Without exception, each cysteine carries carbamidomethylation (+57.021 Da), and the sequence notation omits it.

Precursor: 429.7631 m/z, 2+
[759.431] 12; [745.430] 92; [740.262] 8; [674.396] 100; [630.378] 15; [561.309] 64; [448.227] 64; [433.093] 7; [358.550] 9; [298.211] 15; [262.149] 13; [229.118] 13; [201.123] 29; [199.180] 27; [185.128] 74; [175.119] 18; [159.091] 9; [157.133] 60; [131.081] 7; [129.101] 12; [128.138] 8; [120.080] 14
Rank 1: IALLWSR
Confidence: high, 99%
Precursor mass error: -0.8 ppm
Explained intensity: 76%
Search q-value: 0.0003
Protein match: Target of rapamycin homolog (let-363, Q95Q95)
Species: Caenorhabditis elegans
Measured neutral mass: 857.512 Da
Stretches of unproven order: none
Annotation:
  674.40 y5
  745.43 y6
  185.13 b2
  561.31 y4
  448.23 y3
  157.13 a2
  175.12 y1
  298.21 b3
  262.15 y2
  159.09 imm(W)

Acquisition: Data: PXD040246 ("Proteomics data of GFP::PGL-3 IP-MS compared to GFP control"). The specimen is from Caenorhabditis elegans. Conditions of this sample: material: embryos; treatment: heat stress (26 °C); extract: GFP-Trap immunoprecipitation. Digestion was done with trypsin. These are HCD spectra acquired on Orbitrap Exploris 480.